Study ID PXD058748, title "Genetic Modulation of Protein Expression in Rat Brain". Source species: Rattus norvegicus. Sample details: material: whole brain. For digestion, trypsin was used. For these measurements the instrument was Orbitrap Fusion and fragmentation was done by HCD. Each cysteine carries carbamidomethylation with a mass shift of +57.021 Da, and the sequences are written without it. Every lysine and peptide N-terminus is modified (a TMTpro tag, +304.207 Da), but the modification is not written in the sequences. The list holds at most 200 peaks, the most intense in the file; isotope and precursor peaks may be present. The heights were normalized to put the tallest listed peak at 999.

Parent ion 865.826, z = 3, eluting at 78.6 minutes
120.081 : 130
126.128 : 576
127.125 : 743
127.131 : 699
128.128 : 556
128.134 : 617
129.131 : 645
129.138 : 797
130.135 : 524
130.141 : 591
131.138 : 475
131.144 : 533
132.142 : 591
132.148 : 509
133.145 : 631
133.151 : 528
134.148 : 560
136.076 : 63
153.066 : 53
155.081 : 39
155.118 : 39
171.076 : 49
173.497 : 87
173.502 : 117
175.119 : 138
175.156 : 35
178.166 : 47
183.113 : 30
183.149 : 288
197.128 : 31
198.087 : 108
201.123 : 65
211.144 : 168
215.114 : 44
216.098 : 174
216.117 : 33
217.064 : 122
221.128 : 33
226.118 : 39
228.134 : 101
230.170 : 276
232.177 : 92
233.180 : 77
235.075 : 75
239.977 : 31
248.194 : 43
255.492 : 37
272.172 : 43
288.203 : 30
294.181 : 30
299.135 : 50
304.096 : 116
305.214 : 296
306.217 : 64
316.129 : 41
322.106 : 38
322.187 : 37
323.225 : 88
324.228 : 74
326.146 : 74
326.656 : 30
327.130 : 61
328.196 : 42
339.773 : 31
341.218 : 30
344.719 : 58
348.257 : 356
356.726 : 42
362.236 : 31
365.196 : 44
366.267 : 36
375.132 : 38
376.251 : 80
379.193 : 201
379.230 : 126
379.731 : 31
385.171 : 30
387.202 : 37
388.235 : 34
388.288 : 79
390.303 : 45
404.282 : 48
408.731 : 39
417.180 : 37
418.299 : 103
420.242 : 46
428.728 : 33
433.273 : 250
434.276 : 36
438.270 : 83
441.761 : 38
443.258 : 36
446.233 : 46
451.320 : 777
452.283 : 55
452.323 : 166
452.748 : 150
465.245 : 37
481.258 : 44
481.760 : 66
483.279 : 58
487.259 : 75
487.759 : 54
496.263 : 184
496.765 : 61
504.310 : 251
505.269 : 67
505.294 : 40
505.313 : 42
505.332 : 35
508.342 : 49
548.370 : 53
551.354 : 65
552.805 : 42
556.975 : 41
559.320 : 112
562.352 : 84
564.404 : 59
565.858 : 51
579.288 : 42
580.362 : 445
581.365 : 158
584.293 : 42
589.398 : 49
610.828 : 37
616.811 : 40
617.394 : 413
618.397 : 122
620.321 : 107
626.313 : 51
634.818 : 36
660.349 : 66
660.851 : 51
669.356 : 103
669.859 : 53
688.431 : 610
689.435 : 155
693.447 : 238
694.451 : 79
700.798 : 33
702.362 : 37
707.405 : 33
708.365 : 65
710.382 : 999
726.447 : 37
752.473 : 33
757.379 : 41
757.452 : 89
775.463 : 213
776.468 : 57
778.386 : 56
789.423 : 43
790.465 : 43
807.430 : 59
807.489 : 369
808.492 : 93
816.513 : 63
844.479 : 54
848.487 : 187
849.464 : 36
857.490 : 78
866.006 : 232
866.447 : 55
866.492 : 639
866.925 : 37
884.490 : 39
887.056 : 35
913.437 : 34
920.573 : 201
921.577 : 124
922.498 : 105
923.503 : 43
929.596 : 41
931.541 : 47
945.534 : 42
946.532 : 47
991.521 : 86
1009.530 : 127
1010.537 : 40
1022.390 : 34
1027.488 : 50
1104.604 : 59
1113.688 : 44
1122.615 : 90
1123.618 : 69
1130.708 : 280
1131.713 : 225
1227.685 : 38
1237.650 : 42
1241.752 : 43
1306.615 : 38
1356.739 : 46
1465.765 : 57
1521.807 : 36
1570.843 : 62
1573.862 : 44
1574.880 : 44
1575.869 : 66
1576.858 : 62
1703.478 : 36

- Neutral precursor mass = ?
  2594.456 Da. Working: subtract the proton mass 1.00728 from the m/z, then multiply by 3.

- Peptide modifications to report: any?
  Yes. On the peptide: oxidation on M6.

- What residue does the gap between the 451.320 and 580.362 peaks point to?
  They sit 129.042 apart, and that matches glutamate (E) (residue mass 129.043).

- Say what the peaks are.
  451.320 y1, 580.362 y2, 693.447 y3, 807.489 y4, 920.573 y5, 1130.708 y7, 565.858 y7^2+, 433.273 b1, 504.310 b2, 617.394 b3, 688.431 b4, 775.463 b5, 922.498 b6, 1009.530 b7, 1122.615 b8, 1465.765 b11, 562.352 y2-H2O, 790.465 y4-NH3, 1113.688 y7-NH3, 1241.752 y8-NH3, 757.452 b5-H2O, 945.534 b7-CH4SO, 991.521 b7-H2O, 1104.604 b8-H2O, 589.398 a3, 304.096 int. SM[+15.9949]S-H2O, 322.106 int. SM[+15.9949]S, 324.228 int. PIL, 341.218 int. ILN, 438.270 int. PILN, 452.283 int. QPIL, 551.354 int. PILNL, 305.214 intact tag, 126.128 tag reporter, 127.125 tag reporter, 127.131 tag reporter, 128.128 tag reporter, 128.134 tag reporter, 129.131 tag reporter, 129.138 tag reporter, 130.135 tag reporter, 130.141 tag reporter, 131.138 tag reporter, 131.144 tag reporter, 132.142 tag reporter, 132.148 tag reporter, 133.145 tag reporter, 133.151 tag reporter, 134.148 tag reporter, 306.217 intact tag isotope, 434.276 b1 isotope, 452.323 y1 isotope, 505.313 b2 isotope, 581.365 y2 isotope, 618.397 b3 isotope, 689.435 b4 isotope, 694.451 y3 isotope, 776.468 b5 isotope, 808.492 y4 isotope, 921.577 y5 isotope, 923.503 b6 isotope, 946.532 b7-CH4SO isotope, 1010.537 b7 isotope, 1123.618 b8 isotope, 1131.713 y7 isotope

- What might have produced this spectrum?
  QALASM[+15.9949]SLNTQPILNLEK
Match confidence: very high, 99%

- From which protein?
  MAP kinase-activating death domain protein (Madd, O08873), residues 429 to 446.